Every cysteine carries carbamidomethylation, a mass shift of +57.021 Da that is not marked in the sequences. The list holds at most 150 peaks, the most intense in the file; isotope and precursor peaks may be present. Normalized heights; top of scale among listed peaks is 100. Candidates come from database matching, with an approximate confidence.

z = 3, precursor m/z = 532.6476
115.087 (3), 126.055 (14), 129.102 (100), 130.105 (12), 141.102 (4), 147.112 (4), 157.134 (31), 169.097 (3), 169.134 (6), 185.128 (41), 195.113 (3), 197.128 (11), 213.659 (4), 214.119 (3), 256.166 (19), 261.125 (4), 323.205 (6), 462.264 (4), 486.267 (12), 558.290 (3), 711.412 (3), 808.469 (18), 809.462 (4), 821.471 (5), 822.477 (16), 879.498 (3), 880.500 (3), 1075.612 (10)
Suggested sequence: LAAAPPPVAPPKPAGGGK
Reliability: 99%
Modifications: none; Formula: C74H122N20O19; Bonds covered: 9 of 17; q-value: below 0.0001; Order not fixed by the main ion series: L1-A2, A4-P6, P7-V8, P11-K12, A14-G17
Peak annotations: 129.10 y1-H2O | 130.11 y1-H2O isotope | 141.10 internal AP-CO | 147.11 y1 | 157.13 a2 | 169.10 internal AP | 169.13 internal PV-CO | 185.13 b2 | 195.11 y5 2+ | 197.13 internal PV | 214.12 internal AAA | 256.17 b3 | 323.21 internal PPK | 486.27 y6 | 711.41 y8 | 808.47 y9 | 879.50 y10 | 880.50 y10 isotope | 1075.61 y12

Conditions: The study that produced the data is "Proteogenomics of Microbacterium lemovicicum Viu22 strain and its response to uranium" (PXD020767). Sample organism: Microbacterium sp. LEw-1055. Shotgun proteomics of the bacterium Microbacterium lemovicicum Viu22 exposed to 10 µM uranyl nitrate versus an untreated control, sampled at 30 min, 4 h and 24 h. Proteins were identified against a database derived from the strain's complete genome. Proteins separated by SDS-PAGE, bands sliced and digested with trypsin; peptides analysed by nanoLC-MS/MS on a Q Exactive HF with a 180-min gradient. Conditions of this sample: strain: Viu22. The peptides come from proteins digested with trypsin. Spectra from Q Exactive HF.